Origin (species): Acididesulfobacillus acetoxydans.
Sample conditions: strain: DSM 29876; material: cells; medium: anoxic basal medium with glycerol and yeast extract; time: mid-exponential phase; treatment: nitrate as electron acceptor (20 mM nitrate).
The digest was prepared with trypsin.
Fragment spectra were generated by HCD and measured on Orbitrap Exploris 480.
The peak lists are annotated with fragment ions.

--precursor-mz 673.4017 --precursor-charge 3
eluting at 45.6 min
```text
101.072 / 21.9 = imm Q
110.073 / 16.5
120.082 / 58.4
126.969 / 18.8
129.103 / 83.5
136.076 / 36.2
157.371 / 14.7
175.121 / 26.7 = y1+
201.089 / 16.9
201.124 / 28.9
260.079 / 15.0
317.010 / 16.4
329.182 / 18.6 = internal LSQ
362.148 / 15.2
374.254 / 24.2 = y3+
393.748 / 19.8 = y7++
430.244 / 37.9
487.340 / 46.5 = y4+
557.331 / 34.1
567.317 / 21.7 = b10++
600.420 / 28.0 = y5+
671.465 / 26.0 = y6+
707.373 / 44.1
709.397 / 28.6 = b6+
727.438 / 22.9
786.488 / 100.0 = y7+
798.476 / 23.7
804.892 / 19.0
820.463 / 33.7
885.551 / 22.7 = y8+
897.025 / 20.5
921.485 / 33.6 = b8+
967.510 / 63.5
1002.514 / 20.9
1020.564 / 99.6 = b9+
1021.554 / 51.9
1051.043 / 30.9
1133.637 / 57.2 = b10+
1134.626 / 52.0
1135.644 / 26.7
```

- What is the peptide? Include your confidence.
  {"[Gln->pyro-Glu]-QLSQLRPDVLVDAILAKR": "99%"}
Apparently also in the isolation window: DLLEHVIFPTVPAELLDEHTKYFINPTGR (5+, m/z 673.76): 430.244 is y4+; 707.373 is b6+; 820.463 is b7+; 967.510 is y8+